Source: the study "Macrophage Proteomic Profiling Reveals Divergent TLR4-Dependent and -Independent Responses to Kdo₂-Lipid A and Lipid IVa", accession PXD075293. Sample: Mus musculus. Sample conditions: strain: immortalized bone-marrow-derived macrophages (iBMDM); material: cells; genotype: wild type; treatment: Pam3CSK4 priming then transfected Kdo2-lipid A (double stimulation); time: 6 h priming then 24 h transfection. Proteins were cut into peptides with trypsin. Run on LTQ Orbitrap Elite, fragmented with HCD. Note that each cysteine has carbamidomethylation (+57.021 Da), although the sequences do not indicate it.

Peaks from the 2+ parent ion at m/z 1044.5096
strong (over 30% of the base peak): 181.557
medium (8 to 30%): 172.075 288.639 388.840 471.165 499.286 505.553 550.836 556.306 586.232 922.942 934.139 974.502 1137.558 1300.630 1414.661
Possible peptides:
1) ATAPVSFNYYGM[+15.9949]ITGPPASK, probability 0.90
Formula: C95H142N22O29S | Theoretical neutral mass: 2087.0034 Da | Error: +0.6 ppm | Intensity explained: 43% | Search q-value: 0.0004 | Source protein: BRO1 domain-containing protein BROX (Brox, Q8K2Q7) | Position in protein: 12-31
Explained peaks: 499.286: y5 | 556.306: y6 | 922.942: y17²⁺ | 974.502: y10 | 1137.558: y11 | 1300.630: y12 | 1414.661: y13